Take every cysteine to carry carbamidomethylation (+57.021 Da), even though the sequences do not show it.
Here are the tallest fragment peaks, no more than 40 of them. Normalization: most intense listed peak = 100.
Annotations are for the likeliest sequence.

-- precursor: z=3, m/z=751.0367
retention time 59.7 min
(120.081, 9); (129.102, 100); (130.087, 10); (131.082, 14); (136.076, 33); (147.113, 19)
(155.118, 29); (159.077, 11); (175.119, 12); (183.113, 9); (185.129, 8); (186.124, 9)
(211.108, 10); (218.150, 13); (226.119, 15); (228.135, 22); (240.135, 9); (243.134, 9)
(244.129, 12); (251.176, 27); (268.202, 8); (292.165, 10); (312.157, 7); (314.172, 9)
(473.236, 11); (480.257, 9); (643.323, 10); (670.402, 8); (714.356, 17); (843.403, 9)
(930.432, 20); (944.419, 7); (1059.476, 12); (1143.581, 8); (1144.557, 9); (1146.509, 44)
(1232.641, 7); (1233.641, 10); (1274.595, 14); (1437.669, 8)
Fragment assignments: y1 (175.12), y4 (480.26), y5 (643.32), y6 (714.36), y7 (843.40), y8 (930.43), y9 (1059.48), y10 (1146.51), y11 (1274.60), y12 (1437.67), b2 (159.08), b5 (473.24), a2 (131.08), int(ALE) (314.17), Imm-F (120.08), Imm-Y (136.08)
First choice: SADKALEVYKSESEAYASFR, very high
PTMs: none
Molecular formula: C99H151N25O35
Cleavages seen: 12 of 19
Measured neutral mass: 2250.088 Da
Residues the ladder does not order: S1-A2, D3-A5, L6-V8, A17-F19

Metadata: Digestion of the proteins employed trypsin. Instrument: Q Exactive (fragmentation by HCD).